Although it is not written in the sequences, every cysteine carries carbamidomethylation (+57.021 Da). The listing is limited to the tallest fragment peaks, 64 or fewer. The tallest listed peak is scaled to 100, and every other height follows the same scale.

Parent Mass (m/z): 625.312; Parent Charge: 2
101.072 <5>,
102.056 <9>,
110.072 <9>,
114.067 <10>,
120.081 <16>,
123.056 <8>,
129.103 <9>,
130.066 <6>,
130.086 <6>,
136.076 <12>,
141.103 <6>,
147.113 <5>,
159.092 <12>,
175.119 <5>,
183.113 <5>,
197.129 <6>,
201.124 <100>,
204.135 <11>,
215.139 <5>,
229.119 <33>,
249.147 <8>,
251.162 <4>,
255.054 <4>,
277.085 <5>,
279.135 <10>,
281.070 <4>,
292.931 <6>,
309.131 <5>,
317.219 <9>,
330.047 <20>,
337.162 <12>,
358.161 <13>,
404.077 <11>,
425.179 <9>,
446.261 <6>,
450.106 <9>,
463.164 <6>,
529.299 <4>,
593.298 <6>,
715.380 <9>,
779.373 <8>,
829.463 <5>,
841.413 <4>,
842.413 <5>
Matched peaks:
imm E	102.056
y1-H2O	129.103
y1-NH3	130.086
y1	147.113
imm W	159.092
a2	201.124
y2	204.135
b2	229.119
int(M[Oxidation]E)	277.085
y3	317.219
b3	358.161
y4	446.261
int(WM[Oxidation]E)	463.164
y5-CH4SO	529.299
y5	593.298
y6-CH4SO	715.380
y6	779.373
Top hit: DLEIWM[Oxidation]ELGK [confident]
Modifications: oxidation on M6; Formula: C56H88N12O18S; Calculated monoisotopic mass: 1248.6060 Da; From protein: Extracellular superoxide dismutase [Cu-Zn] (Sod3, Q08420); Position in protein: 48-57; Species: Rattus norvegicus; Measured neutral mass: 1248.609 Da; Residues whose order the peaks leave open: D1-L2

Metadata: Derived from Rattus norvegicus. Conditions of this sample: method: nanoLC-MS/MS, data-dependent acquisition, label-free. The digesting enzyme was trypsin.